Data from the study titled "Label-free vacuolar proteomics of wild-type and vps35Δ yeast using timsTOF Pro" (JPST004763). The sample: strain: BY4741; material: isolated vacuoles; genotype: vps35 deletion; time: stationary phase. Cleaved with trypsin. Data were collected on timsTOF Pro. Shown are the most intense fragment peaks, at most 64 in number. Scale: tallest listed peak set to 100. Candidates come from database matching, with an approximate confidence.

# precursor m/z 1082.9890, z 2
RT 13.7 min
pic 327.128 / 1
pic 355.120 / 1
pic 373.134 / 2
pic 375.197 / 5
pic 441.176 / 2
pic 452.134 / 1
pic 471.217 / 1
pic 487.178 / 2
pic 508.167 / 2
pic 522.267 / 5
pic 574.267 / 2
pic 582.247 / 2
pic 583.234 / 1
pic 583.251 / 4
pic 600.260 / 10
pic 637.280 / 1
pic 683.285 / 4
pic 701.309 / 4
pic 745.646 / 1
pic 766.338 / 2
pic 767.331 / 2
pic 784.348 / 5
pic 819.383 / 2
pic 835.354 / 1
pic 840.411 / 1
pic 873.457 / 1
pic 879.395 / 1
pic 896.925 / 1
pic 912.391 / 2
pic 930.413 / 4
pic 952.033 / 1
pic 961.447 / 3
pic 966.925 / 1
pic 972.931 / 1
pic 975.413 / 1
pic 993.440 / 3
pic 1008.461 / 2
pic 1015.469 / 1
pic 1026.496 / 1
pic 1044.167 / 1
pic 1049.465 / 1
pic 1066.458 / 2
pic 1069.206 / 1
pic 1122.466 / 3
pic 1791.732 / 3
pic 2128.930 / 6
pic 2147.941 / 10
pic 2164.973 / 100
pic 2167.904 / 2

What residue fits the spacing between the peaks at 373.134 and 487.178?
A residue mass of 114.043, that of asparagine (N), matches the observed gap of 114.044.

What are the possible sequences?
1. ENENLTTQIENNDQFNNK - very high

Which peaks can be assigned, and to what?
355.12 b3-H2O; 373.13 b3; 375.20 y3; 471.22 internal NENL; 487.18 b4; 522.27 y4; 582.25 b5-H2O; 583.23 b5-NH3; 600.26 b5; 701.31 b6; 784.35 b7-H2O; 879.40 y7; 896.93 y15(2+); 930.41 b8; 961.45 y16(2+); 993.44 y8; 2164.97 prec